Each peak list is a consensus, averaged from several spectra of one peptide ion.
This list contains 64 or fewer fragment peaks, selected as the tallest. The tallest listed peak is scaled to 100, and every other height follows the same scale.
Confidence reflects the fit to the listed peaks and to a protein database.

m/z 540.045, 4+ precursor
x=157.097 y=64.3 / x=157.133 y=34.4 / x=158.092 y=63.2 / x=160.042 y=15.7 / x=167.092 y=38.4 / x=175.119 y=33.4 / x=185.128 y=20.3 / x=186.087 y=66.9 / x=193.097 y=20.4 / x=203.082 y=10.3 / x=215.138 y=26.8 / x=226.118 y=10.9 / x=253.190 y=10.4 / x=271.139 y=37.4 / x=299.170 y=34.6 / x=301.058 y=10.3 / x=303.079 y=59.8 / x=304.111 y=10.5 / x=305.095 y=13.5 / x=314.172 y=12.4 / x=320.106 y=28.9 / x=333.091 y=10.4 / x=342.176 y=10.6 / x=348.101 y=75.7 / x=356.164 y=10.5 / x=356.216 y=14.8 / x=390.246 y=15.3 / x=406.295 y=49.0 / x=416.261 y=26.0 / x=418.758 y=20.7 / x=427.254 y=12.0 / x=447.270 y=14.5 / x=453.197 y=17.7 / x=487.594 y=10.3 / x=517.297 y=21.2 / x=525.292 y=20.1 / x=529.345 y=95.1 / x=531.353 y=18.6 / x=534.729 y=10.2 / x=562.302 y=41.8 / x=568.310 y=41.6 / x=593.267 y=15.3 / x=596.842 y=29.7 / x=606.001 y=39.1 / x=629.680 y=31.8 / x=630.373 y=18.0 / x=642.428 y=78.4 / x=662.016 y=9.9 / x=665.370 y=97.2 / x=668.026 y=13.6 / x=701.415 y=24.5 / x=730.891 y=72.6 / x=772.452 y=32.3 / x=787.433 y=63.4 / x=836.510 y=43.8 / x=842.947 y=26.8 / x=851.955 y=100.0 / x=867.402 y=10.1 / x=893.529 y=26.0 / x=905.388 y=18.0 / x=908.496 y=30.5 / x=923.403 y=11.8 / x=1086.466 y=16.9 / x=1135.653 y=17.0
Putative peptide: GVNAIELMHDAIGH(cam)ILQLR
Posterior probability: 60%
Other possibilities: GVNAIELMH(cam)DAIGHILQLR - 30%
Protein's organism: Escherichia coli
Fragment assignments (top candidate):
x=157.097 y=64.3 b(2) / x=157.133 y=34.4 AI-CO internal / x=158.092 y=63.2 y(1)-NH3 / x=160.042 y=15.7 unassigned / x=167.092 y=38.4 unassigned / x=175.119 y=33.4 y(1) / x=185.128 y=20.3 AI internal / x=186.087 y=66.9 NA internal / x=193.097 y=20.4 unassigned / x=203.082 y=10.3 unassigned / x=215.138 y=26.8 unassigned / x=226.118 y=10.9 unassigned / x=253.190 y=10.4 unassigned / x=271.139 y=37.4 b(3) / x=299.170 y=34.6 NAI internal / x=301.058 y=10.3 unassigned / x=303.079 y=59.8 unassigned / x=304.111 y=10.5 unassigned / x=305.095 y=13.5 unassigned / x=314.172 y=12.4 AIE internal / x=320.106 y=28.9 unassigned / x=333.091 y=10.4 unassigned / x=342.176 y=10.6 b(4) / x=348.101 y=75.7 unassigned / x=356.164 y=10.5 unassigned / x=356.216 y=14.8 IEL internal / x=390.246 y=15.3 unassigned / x=406.295 y=49.0 unassigned / x=416.261 y=26.0 y(3) / x=418.758 y=20.7 y(6)++ / x=427.254 y=12.0 AIEL internal / x=447.270 y=14.5 y(7)++ / x=453.197 y=17.7 unassigned / x=487.594 y=10.3 y(12)+++ / x=517.297 y=21.2 unassigned / x=525.292 y=20.1 y(13)+++ / x=529.345 y=95.1 y(4) / x=531.353 y=18.6 unassigned / x=534.729 y=10.2 unassigned / x=562.302 y=41.8 unassigned / x=568.310 y=41.6 y(14)+++ / x=593.267 y=15.3 unassigned / x=596.842 y=29.7 y(10)++ / x=606.001 y=39.1 y(15)+++ / x=629.680 y=31.8 y(16)+++ / x=630.373 y=18.0 unassigned / x=642.428 y=78.4 y(5) / x=662.016 y=9.9 unassigned / x=665.370 y=97.2 y(11)++ / x=668.026 y=13.6 unassigned / x=701.415 y=24.5 unassigned / x=730.891 y=72.6 y(12)++ / x=772.452 y=32.3 unassigned / x=787.433 y=63.4 y(13)++ / x=836.510 y=43.8 y(6) / x=842.947 y=26.8 y(14)-H2O++ / x=851.955 y=100.0 y(14)++ / x=867.402 y=10.1 unassigned / x=893.529 y=26.0 y(7) / x=905.388 y=18.0 unassigned / x=908.496 y=30.5 y(15)++ / x=923.403 y=11.8 unassigned / x=1086.466 y=16.9 unassigned / x=1135.653 y=17.0 unassigned

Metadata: Species: Escherichia coli. Fragmentation method: HCD.